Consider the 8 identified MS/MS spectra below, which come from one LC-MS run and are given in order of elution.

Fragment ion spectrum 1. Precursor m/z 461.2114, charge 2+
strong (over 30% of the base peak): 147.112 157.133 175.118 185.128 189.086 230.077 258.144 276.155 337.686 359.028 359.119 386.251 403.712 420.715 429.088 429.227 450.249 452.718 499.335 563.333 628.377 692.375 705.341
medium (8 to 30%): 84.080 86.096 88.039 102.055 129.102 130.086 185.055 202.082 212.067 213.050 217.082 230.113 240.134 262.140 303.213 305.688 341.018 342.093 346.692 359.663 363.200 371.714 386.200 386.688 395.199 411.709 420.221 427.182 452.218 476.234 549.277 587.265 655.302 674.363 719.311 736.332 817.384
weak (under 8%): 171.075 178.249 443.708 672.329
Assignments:
imm(K-NH3) 84.080
imm(D) 88.039
imm(E) 102.055
y1-H2O+ 129.102
y1-NH3+ 130.086
y1+ 147.112
a2+ 189.086
b2+ 217.082
y2+ 262.140
y4+ 476.234
y5-NH3+ 587.265
y6+ 705.341
Putative peptide: SETQVDDK
Est. probability: 0.90
Theoretical neutral mass: 920.4087 Da

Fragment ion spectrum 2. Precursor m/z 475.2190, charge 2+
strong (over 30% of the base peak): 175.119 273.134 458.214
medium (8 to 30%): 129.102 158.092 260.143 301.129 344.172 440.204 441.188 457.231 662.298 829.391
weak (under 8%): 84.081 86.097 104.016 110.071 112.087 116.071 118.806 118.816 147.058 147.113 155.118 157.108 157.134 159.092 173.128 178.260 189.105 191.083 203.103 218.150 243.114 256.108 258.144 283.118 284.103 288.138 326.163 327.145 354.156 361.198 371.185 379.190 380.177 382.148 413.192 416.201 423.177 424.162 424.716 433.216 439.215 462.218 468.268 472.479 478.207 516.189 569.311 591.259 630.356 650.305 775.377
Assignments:
imm(K-NH3) 84.081
imm(L/I) 86.097
y1-H2O+ 129.102
a1+ 147.058
y1+ 147.113
y2+ 218.150
a2+ 260.143
b2+ 288.138
y7-H2O++ 379.190
y4+ 462.218
y5+ 591.259
y6+ 662.298
y7+ 775.377
Putative peptide: C[+71.0371]IAEEDAK
Est. probability: 0.90

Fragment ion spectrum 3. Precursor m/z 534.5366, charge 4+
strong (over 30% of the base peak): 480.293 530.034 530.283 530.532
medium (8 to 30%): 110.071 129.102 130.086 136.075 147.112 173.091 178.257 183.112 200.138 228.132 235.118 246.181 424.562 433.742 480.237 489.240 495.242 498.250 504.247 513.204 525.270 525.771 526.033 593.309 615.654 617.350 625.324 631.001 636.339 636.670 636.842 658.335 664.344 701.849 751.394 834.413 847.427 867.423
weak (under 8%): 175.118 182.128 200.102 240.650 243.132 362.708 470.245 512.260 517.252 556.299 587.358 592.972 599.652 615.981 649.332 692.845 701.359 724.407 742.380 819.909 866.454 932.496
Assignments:
imm(H) 110.071
y1-H2O+ 129.102
y1-NH3+ 130.086
y1+ 147.112
a2+ 200.138
b2+ 228.132
int HP 235.118
y4++ 240.650
int LE 243.132
y2+ 246.181
y11+++ 424.562
y12+++ 470.245
y4+ 480.293
parent-H2O++++ 530.034
parent-NH3++++ 530.283
parent-NH3++++ iso1 530.532
b10-H2O++ 593.309
y5+ 617.350
y11++ 636.339
y16+++ 636.670
y11++ iso1 636.842
b11-NH3++ 658.335
b12-H2O++ 701.359
b12-NH3++ 701.849
b14-NH3++ 819.909
b7-NH3+ 847.427
y8+ 932.496
Putative peptide: QVLEKEHPEIESVHPHVK
Est. probability: 0.90
Theoretical neutral mass: 2134.1171 Da

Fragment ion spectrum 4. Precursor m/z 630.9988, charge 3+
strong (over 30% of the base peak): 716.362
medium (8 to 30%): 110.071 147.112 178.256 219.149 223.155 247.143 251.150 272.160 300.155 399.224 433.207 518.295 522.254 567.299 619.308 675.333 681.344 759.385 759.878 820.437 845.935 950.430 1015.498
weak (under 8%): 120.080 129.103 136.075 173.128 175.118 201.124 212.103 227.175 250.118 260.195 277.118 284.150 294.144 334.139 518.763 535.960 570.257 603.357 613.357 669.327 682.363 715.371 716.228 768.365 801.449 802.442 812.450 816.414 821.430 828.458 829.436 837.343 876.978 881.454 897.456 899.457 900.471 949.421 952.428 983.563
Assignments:
imm(H) 110.071
imm(F) 120.080
a2+ 173.128
y1+ 175.118
b2+ 201.124
y5++ 284.150
y5+ 567.299
b6+ 669.327
y6+ 681.344
y15++ 845.935
y8+ 881.454
b8+ 897.456
Putative peptide: ISSPHFVEISLNPHGTR
Est. probability: 0.90
Theoretical neutral mass: 1889.9748 Da

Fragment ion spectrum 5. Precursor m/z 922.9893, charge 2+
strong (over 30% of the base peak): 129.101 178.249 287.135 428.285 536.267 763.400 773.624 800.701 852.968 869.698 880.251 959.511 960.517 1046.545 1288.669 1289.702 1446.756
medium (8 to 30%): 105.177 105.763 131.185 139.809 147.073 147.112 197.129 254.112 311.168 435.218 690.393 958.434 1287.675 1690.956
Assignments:
y1-H2O+ 129.101
y1+ 147.112
b3+ 287.135
int PVN 311.168
y4+ 435.218
y5+ 536.267
y7+ 763.400
y9+ 959.511
y10+ 1046.545
y12+ 1287.675
y12+ iso1 1288.669
Putative peptide: TGQLSALQSPVNITSSNK
Est. probability: 0.90
Theoretical neutral mass: 1843.9640 Da

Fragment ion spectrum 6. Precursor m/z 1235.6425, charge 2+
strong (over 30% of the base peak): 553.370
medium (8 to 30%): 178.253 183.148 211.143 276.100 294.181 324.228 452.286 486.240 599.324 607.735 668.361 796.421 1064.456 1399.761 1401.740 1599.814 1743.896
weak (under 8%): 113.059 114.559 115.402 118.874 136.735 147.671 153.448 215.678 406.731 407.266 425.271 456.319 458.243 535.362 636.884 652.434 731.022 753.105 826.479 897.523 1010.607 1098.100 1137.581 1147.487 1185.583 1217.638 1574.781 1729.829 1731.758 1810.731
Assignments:
int PL-CO 183.148
int PL 211.143
b2+ 276.100
int VPP 294.181
int PLL 324.228
int PPVI 407.266
int PLLQ 452.286
y4+ 456.319
a4+ 458.243
b4+ 486.240
y5+ 553.370
b5+ 599.324
y6+ 652.434
int PLLQSE 668.361
y7+ 826.479
y8+ 897.523
y9+ 1010.607
y19++ 1098.100
y12+ 1399.761
y15+ 1743.896
Putative peptide: C[+71.0371]TPLLQSEQPEYIAC[+71.0371]VPPVIK
Est. probability: 0.90

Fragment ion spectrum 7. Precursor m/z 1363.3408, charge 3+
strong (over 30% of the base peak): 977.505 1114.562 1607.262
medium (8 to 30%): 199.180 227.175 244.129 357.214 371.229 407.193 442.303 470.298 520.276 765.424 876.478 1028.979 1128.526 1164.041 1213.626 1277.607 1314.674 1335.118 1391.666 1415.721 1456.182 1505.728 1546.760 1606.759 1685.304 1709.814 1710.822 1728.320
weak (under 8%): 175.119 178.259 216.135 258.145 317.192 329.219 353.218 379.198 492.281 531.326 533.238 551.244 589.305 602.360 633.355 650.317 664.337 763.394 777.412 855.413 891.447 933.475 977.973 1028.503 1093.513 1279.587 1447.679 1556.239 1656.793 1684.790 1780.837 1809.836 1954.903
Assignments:
y1+ 175.119
a2+ 199.180
b2+ 227.175
int SGV 244.129
int ISG 258.145
y3+ 317.192
b4-H2O+ 353.218
int ISGV 357.214
b4+ 371.229
int SGVY 407.193
a5+ 442.303
b5+ 470.298
y5+ 531.326
y6+ 602.360
b6+ 633.355
y7+ 765.424
b8+ 777.412
y15++ 855.413
b9+ 876.478
y9+ 977.505
y17++ 977.973
y10+ 1114.562
y20++ 1128.526
y21++ 1164.041
y11+ 1213.626
y23++ 1277.607
y12+ 1314.674
y24++ 1335.118
y25++ 1391.666
y13+ 1415.721
y26-NH3++ 1447.679
y26++ 1456.182
y27++ 1505.728
y14+ 1546.760
b29++ 1556.239
y29++ 1606.759
y29++ iso1 1607.262
y31++ 1684.790
y31++ iso1 1685.304
y15+ 1709.814
y15+ iso1 1710.822
y32++ 1728.320
y16+ 1780.837
y33++ 1809.836
y17+ 1954.903
Putative peptide: IISGVYSGVTTVELDNLAAETC[+71.0371]AYMTTVHPDYATLAAR
Est. probability: 0.90

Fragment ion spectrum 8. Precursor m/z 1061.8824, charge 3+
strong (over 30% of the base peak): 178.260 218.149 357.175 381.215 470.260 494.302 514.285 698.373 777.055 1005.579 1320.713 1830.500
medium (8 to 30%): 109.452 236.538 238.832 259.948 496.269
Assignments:
y2+ 218.149
b3+ 357.175
y3+ 381.215
b4+ 470.260
y4+ 494.302
b6+ 698.373
y9+ 1005.579
y12+ 1320.713
Putative peptide: LNELLDLTESQTETYISDLVNQGIIYAK
Est. probability: 0.90
Theoretical neutral mass: 3182.6235 Da

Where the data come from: Recorded for this sample: organism: Saccharomyces cerevisiae. Protease for the digest: trypsin. Ions fragmented via HCD.